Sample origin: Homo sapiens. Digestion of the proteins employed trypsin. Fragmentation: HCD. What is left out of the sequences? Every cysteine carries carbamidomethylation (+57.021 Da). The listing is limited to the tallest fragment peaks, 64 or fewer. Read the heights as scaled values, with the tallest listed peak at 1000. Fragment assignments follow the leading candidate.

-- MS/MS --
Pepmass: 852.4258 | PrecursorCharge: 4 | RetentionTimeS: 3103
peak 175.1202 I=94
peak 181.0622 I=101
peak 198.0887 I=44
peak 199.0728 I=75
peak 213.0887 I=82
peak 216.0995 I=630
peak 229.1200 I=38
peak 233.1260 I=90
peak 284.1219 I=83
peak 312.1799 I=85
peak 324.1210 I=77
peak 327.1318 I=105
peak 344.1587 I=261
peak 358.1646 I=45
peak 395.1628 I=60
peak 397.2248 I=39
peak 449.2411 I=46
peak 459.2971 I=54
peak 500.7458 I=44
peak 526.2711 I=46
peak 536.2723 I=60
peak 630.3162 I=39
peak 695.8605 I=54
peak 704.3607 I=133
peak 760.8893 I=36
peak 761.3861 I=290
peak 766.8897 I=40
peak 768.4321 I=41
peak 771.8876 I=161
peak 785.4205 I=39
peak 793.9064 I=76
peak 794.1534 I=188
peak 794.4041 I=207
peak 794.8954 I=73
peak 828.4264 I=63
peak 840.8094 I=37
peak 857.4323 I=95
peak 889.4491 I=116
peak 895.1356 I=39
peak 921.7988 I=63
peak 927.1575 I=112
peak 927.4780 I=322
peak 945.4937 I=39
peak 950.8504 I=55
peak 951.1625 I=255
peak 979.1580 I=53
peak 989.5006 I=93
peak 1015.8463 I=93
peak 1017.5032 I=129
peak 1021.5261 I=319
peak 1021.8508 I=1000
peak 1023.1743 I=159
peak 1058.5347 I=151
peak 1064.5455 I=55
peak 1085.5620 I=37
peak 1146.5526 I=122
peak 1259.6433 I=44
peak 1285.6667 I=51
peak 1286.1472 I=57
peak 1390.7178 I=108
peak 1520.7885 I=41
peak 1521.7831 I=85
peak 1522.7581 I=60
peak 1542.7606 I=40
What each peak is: 175.1202: y1; 198.0887: b2-H2O; 199.0728: b2-NH3; 213.0887: int PD; 216.0995: b2; 229.1200: int DL; 312.1799: y2; 327.1318: b3-NH3; 344.1587: b3; 358.1646: int DLE; 397.2248: int LPW; 449.2411: y3; 500.7458: y9-NH3²⁺; 526.2711: int ELPW; 536.2723: y4; 630.3162: y11²⁺; 704.3607: y6; 761.3861: y7; 771.8876: y13²⁺; 828.4264: y14²⁺; 857.4323: y23³⁺; 889.4491: y8; 895.1356: y24³⁺; 927.4780: y25³⁺; 951.1625: y26³⁺; 989.5006: y27³⁺; 1017.5032: y9; 1021.8508: y28³⁺; 1064.5455: y29³⁺; 1146.5526: y10; 1259.6433: y11; 1390.7178: y25²⁺; 1542.7606: y13
Candidate sequences:
1. SQQPDAPLGTGAN(+0.98)RDLELPWLEQQGPASHHR | probable
Molecular formula: C146H224N46O49
Backbone bonds with an ion: 19 of 30
Source protein: Gastrin (GAST, P01350)
Protein's organism: Homo sapiens
Measured neutral mass: 3405.674 Da